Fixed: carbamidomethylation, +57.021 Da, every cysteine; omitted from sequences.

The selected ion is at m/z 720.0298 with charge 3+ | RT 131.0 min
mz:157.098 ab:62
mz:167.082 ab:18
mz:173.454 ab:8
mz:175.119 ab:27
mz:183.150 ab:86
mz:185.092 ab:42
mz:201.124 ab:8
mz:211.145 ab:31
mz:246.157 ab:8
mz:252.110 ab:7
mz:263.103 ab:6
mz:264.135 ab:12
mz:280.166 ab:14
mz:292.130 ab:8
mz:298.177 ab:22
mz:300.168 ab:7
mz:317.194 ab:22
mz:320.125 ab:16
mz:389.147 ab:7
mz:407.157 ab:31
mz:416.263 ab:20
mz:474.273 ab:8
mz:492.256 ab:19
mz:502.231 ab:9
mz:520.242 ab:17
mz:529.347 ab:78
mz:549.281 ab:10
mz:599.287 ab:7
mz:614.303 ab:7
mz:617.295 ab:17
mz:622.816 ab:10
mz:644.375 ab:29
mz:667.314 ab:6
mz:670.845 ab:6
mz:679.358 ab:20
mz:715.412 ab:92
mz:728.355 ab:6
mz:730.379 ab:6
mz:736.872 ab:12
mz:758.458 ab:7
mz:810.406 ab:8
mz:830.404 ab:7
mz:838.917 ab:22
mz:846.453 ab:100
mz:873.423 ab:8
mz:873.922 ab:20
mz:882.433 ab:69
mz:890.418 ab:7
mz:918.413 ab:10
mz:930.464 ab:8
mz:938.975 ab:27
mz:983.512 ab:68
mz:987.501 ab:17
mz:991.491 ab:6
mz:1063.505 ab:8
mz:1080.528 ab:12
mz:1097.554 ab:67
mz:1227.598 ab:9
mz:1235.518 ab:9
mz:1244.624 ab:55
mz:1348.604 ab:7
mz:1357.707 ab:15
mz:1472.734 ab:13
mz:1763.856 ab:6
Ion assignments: 175.12 [y1], 246.16 [y2], 317.19 [y3], 416.26 [y4], 529.35 [y5], 644.38 [y6], 715.41 [y7], 846.45 [y8], 983.51 [y9], 492.26 [y9++], 1097.55 [y10], 549.28 [y10++], 1244.62 [y11], 622.82 [y11++], 1357.71 [y12], 679.36 [y12++], 1472.73 [y13], 736.87 [y13++], 810.41 [y14++], 838.92 [y15++], 1763.86 [y16], 882.43 [y16++], 938.98 [y17++], 987.50 [y18++], 185.09 [b2], 300.17 [y3-NH3], 1080.53 [y10-NH3], 1227.60 [y11-NH3], 614.30 [y11-NH3++], 670.85 [y12-NH3++], 728.36 [y13-NH3++], 830.40 [y15-NH3++], 873.42 [y16-H2O++], 873.92 [y16-NH3++], 930.46 [y17-NH3++], 167.08 [b2-H2O], 264.14 [b3-H2O], 157.10 [a2], 183.15 [int. PL-CO], 201.12 [int. LS], 211.15 [int. PL], 252.11 [int. NH], 263.10 [int. FD], 280.17 [int. SPL-H2O], 292.13 [int. SGF], 298.18 [int. SPL], 320.13 [int. GFD], 407.16 [int. SGFD], 617.30 [int. PLSGFD]
Assignment: PSPLSGFDLFNHMADIVAAR
Probability: 99%
Theoretical neutral mass: 2157.0677 Da | Precursor error: -0.1 ppm | Explained intensity: 92% | Bond coverage: 18 of 19 | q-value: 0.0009 | Species: Fusobacterium nucleatum | Measured neutral mass: 2157.068 Da

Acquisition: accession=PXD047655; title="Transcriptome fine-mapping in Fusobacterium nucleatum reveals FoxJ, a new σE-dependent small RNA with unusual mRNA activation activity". Sample species: Fusobacterium nucleatum subsp. nucleatum ATCC 23726. Sample conditions: strain: ATCC 23726; material: cells; genome: NZ_CP028109.1. Cleaved with trypsin. Data were collected with HCD fragmentation on Orbitrap Fusion.